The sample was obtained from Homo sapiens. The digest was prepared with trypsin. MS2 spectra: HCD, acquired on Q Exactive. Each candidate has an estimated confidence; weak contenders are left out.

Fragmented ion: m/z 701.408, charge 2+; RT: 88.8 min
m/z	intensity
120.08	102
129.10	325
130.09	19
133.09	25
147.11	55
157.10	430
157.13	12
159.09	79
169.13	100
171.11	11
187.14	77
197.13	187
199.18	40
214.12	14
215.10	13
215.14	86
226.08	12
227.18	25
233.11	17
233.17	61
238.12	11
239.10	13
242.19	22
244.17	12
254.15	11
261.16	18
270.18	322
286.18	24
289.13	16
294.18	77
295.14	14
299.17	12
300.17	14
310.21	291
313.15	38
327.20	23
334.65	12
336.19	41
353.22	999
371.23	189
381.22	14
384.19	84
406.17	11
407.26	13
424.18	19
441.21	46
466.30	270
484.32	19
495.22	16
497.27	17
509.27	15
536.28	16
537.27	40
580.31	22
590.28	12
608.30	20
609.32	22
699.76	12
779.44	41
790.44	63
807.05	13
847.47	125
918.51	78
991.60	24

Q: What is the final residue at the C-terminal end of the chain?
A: K = lysine.

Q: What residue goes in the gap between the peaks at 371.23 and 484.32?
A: The spacing comes out at 113.09. That corresponds to leucine or isoleucine (L/I), residue mass 113.08.

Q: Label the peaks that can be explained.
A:
ion	m/z
immonium F	120.08
a1+	129.10
y1-NH3+	130.09
y1+	147.11
b1+	157.10
int. IT-CO	187.14
int. IT-H2O	197.13
int. IT	215.14
int. IF-CO	233.17
a2+	242.19
int. IF	261.16
b2+	270.18
int. TLA	286.18
y2+	294.18
int. PTN-H2O	295.14
int. NAI	299.17
int. PTN	313.15
b3-H2O+	353.22
b3+	371.23
int. PTNA	384.19
y3+	407.26
b4-H2O+	466.30
b4+	484.32
int. PTNAI	497.27
y7+	790.44
y8+	847.47
y9+	918.51

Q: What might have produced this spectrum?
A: [Carbamyl]-IITLAGPTNAIFK (confidence 0.90)

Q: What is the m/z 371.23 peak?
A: m/z 371.23 is assigned as b3+, that is, the first 3 residues (IIT), charge 1+.

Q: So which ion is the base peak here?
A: m/z 353.22 corresponds to b3-H2O+, i.e. the first 3 residues (IIT), charge 1+ after loss of water.

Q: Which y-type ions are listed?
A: y1, y2, y3, y7, y8 and y9.

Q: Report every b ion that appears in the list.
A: b1, b2, b3 and b4.